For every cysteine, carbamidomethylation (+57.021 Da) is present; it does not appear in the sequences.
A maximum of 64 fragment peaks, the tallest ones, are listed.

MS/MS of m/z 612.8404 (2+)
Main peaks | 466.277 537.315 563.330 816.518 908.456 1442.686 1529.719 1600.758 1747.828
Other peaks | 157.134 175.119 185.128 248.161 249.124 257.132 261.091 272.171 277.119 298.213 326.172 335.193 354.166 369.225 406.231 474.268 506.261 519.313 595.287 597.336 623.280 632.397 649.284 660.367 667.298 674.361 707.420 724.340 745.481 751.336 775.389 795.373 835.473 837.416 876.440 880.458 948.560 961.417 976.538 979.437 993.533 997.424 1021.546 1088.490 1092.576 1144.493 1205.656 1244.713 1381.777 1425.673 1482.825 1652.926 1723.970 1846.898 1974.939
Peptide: FELQGIPPAPR - near certain, 98%
Modifications: none; Chemical formula: C57H89N15O15; Calculated monoisotopic mass: 1223.6663 Da; Error: -0.0 ppm; Share of listed intensity explained: 18%; Backbone bonds with an ion: 6 of 10; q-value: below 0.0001; Protein: Uncharacterized protein (g.27094, A0A1B6F5Q6); Location: 458-468; Observed mass: 1223.666 Da
Identified fragments:
m/z 175.119: y1
m/z 272.171: y2
m/z 537.315: y5
m/z 707.420: y7
m/z 835.473: y8
m/z 948.560: y9
m/z 277.119: b2
m/z 466.277: y9-NH3++
m/z 249.124: a2
Another precursor seems to contribute: IAAVTHSNNIALIIASTK, 3+, precursor 613.02. Ions: b2 185.128, y2 248.161, y3 335.193, y4 406.231, y5 519.313, y6 632.397, y7 745.481, y8 816.518, b9 908.456, b10 1021.546, b11 1092.576, b12 1205.656, y12 1244.713, y13 1381.777, y14 1482.825, y16 1652.926, y17 1723.970

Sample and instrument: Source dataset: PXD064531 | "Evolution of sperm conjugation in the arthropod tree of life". Conditions of this sample: organism: Cuerna striata; material: spermatostyles (pooled from several males); extract: SDS-PAGE gel slice, in-gel tryptic digest; fraction: gel slice 2. Enzyme: trypsin. Run on Orbitrap Fusion Lumos.